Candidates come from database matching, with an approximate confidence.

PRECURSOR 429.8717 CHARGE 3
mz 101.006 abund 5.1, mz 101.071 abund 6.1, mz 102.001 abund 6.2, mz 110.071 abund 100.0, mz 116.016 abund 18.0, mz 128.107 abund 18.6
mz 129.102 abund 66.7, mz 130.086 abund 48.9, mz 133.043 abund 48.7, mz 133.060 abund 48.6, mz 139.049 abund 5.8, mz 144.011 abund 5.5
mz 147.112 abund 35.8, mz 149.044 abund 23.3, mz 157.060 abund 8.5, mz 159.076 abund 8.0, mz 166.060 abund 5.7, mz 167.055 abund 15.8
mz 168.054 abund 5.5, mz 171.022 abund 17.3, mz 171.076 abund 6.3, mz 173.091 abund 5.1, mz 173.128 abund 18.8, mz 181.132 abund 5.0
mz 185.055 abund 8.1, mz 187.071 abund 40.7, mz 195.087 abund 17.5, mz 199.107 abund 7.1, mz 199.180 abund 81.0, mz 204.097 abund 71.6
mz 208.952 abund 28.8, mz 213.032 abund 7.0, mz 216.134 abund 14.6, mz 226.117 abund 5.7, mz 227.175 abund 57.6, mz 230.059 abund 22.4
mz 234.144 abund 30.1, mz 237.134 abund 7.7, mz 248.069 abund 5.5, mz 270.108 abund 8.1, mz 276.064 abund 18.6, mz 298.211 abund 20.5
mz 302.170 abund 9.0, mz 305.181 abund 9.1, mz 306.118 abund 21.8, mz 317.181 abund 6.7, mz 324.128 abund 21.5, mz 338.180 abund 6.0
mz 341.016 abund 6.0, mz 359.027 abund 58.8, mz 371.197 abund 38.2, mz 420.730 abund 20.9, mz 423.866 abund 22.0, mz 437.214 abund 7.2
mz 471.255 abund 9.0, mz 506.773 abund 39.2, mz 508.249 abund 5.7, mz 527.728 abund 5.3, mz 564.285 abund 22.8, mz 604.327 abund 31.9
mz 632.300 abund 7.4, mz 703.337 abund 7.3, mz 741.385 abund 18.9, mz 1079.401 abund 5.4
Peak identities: 110.071 = immonium H, 129.102 = y(1)-H2O, 130.086 = y(1)-NH3, 133.043 = a(1), 506.773 = y(10)^2, 371.197 = y(7)^2, 147.112 = y(1), 604.327 = y(6), 234.144 = y(2), 564.285 = y(11)^2, 423.866 = precursor-H2O^3, 306.118 = internal-HGE-H2O, 324.128 = internal-HGE, 420.730 = y(8)^2, 741.385 = y(7), 276.064 = b(2), 216.134 = y(2)-H2O, 305.181 = y(3), 471.255 = y(9)^2, 437.214 = internal-HGEL, 338.180 = internal-TVH, 248.069 = a(2), 527.728 = b(10)^2
Peptide: C(+57.02)DATVHGELASK 99%
PTMs: carbamidomethylation on C1
Chemical formula: C52H86N16O20S
Share of listed intensity explained: 47%
Backbone bonds with an ion: 9 of 11
Protein match: Protein disulfide-isomerase (pdi, A0A1S0S010)
Location: 87-98
Organism: Brugia malayi
Residues the ladder does not order: G7-L9

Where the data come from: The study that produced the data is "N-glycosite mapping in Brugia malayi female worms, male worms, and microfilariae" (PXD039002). The sample was taken from Brugia malayi. Protein cleavage by trypsin. Spectra from Q Exactive, fragmentation method HCD.